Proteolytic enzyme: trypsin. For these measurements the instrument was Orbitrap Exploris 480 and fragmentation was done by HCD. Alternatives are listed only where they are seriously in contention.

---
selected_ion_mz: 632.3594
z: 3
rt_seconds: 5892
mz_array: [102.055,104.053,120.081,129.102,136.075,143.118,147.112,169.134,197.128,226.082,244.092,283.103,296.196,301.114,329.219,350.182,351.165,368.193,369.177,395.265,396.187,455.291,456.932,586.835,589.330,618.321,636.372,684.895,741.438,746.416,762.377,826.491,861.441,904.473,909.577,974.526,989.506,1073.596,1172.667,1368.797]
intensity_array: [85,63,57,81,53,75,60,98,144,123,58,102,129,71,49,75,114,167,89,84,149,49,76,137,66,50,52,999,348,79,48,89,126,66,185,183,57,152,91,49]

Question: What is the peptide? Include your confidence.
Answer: ENGLLPVVVIDKELSNR
Confidence: very high

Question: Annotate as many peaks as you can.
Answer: [(618.321, "y5"), (746.416, "y6"), (861.441, "y7"), (974.526, "y8"), (1073.596, "y9"), (1172.667, "y10"), (586.835, "y10^2"), (636.372, "y11^2"), (1368.797, "y12"), (684.895, "y12^2"), (741.438, "y13^2"), (826.491, "y15^2"), (244.092, "b2"), (301.114, "b3"), (226.082, "b2-H2O"), (283.103, "b3-H2O"), (396.187, "b4-H2O"), (102.055, "a1"), (169.134, "PV-CO internal"), (197.128, "PV internal"), (296.196, "PVV internal"), (395.265, "PVVV internal")]